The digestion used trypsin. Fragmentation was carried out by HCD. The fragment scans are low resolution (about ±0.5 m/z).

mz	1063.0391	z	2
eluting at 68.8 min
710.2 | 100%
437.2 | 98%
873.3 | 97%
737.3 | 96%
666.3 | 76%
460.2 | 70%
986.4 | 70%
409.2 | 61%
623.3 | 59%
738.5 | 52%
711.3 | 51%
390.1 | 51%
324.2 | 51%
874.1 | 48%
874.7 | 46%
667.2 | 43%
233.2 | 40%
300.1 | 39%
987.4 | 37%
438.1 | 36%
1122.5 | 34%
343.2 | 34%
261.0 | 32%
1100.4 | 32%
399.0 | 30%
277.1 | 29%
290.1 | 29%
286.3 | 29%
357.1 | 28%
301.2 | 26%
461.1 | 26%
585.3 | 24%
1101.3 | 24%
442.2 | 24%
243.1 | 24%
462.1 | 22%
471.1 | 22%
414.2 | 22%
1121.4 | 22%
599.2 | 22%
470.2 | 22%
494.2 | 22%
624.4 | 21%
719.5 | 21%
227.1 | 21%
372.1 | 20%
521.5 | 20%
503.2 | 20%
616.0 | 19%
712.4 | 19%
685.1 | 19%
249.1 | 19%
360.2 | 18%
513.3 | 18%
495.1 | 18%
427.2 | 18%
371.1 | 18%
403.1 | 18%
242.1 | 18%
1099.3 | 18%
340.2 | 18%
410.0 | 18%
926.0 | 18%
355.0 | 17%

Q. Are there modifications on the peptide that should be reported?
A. Yes, as follows: cyclisation to pyroglutamate on the N-terminus.

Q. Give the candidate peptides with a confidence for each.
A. (pyro)-QVLIGDGAMGTLLYSYGIDR (0.99)

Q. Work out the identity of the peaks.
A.
290.1 y2+
324.2 b3+
403.1 y3+
409.2 a4+
437.2 b4+
438.1 b4+ M+1
460.2 y4+
461.1 y4+ M+1
494.2 b5+
623.3 y5+
624.4 y5+ M+1
666.3 b7+
667.2 b7+ M+1
710.2 y6+
711.3 y6+ M+1
737.3 b8+
873.3 y7+
874.1 y7+ M+1
986.4 y8+
987.4 y8+ M+1
1121.4 b12-H2O+

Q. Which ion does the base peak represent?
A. What appears at m/z 710.2 is y6+, namely the last 6 residues (SYGIDR), charge 1+.

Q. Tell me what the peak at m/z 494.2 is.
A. The peak at m/z 494.2 is b5+: the first 5 residues (QVLIG), charge 1+.

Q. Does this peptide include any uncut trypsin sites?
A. No missed cleavages.

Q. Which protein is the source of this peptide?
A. Bifunctional homocysteine S-methyltransferase/5,10-methylenetetrahydrofolate reductase (yitJ, O06745), residues 10 to 29.